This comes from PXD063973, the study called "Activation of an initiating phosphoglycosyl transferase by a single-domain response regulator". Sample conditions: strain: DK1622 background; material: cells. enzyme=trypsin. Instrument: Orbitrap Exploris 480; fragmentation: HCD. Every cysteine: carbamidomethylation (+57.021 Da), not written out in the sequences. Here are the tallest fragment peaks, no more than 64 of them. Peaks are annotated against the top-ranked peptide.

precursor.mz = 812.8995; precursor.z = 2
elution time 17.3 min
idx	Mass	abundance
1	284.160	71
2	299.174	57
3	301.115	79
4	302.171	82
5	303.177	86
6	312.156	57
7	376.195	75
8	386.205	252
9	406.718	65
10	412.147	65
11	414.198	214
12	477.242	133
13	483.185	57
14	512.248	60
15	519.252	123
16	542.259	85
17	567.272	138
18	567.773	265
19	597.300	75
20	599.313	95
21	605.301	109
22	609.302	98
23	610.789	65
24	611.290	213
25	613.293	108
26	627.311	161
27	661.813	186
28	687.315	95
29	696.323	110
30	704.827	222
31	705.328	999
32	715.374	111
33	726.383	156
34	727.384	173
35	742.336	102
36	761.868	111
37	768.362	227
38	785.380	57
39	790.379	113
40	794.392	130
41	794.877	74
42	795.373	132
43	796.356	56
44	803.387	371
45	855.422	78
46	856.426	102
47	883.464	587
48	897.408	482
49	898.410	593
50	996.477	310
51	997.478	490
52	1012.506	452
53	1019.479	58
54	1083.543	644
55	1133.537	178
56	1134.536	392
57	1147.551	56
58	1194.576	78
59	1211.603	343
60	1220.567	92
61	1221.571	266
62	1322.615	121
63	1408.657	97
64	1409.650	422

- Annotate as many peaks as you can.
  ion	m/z
y2	303.177
y4	519.252
y6	715.374
y8	883.464
y9	1012.506
y10	1083.543
y11	1211.603
b4	301.115
b5	414.198
b6	542.259
b7	613.293
b8	742.336
b14	1322.615
y11-NH3	1194.576
y11-H2O++	597.300
a5	386.205
int. PVS	284.160
int. GLQ	299.174

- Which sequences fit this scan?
    GADGLQAEAPPVSEQR (99%)

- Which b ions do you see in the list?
  b4, b5, b6, b7, b8 and b14.

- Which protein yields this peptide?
  Tetratricopeptide repeat protein (MXAN_1423, Q1DCE3), residues 253 to 268.